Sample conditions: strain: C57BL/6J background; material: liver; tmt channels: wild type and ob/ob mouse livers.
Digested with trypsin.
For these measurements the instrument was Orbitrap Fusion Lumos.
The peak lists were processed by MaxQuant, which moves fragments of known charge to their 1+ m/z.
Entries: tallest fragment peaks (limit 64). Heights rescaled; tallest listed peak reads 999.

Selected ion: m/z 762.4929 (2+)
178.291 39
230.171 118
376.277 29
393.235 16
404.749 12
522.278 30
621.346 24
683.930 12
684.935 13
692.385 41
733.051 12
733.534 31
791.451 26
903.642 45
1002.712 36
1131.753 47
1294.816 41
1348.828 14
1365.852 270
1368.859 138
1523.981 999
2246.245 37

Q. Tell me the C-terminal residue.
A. K = lysine.

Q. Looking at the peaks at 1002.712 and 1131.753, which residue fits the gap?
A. Gap: 129.041 | Match: glutamate (E) | Residue mass: 129.043

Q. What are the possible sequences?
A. {"[TMT6plex]-YEVAVK[TMT6plex]K[TMT6plex]": "99%"}

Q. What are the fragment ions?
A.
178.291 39 ?
230.171 118 whole tag
376.277 29 y1
393.235 16 b1
404.749 12 ?
522.278 30 b2
621.346 24 b3
683.930 12 ?
684.935 13 ?
692.385 41 b4
733.051 12 ?
733.534 31 y2
791.451 26 b5
903.642 45 y4
1002.712 36 y5
1131.753 47 y6
1294.816 41 ?
1348.828 14 ?
1365.852 270 ?
1368.859 138 ?
1523.981 999 parent
2246.245 37 ?